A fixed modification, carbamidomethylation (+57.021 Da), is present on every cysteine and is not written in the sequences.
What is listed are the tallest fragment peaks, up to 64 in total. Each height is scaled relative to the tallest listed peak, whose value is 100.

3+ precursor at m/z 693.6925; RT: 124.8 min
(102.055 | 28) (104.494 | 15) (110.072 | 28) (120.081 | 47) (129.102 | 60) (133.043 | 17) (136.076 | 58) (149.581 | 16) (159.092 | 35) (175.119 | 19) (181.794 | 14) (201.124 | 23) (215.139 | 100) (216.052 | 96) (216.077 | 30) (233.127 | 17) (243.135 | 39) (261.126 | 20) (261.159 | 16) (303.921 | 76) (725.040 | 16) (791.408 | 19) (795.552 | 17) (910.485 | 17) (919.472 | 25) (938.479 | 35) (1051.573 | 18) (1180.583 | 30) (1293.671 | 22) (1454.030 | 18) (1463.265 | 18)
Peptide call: LEDDLSLLEIFVEMEKR [high]
Molecular formula: C92H151N21O31S | Calculated monoisotopic mass: 2078.0606 Da | Mass error: -2.3 ppm | From protein: Caspase-8 (Casp8, O89110) | Protein positions: 133-149 | Species: Mus musculus | Measured neutral mass: 2078.056 Da | Order not shown by the fragments: L1-E2, D3-I10, V12-K16
Peak assignments:
(102.055 | 28) [imm. E] (104.494 | 15) [?] (110.072 | 28) [?] (120.081 | 47) [imm. F] (129.102 | 60) [?] (133.043 | 17) [?] (136.076 | 58) [?] (149.581 | 16) [?] (159.092 | 35) [?] (175.119 | 19) [y(1)+] (181.794 | 14) [?] (201.124 | 23) [?] (215.139 | 100) [a(2)+] (216.052 | 96) [?] (216.077 | 30) [?] (233.127 | 17) [?] (243.135 | 39) [b(2)+] (261.126 | 20) [?] (261.159 | 16) [?] (303.921 | 76) [?] (725.040 | 16) [?] (791.408 | 19) [y(6)+] (795.552 | 17) [?] (910.485 | 17) [?] (919.472 | 25) [?] (938.479 | 35) [y(7)+] (1051.573 | 18) [?] (1180.583 | 30) [?] (1293.671 | 22) [?] (1454.030 | 18) [?] (1463.265 | 18) [?]

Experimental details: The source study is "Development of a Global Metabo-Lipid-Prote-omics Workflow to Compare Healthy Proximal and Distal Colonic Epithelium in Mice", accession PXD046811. The origin of the sample is Mus musculus. The sample: genotype: wild type; health: healthy. Digested with trypsin. MS instrument: Q Exactive HF-X | fragmentation: HCD.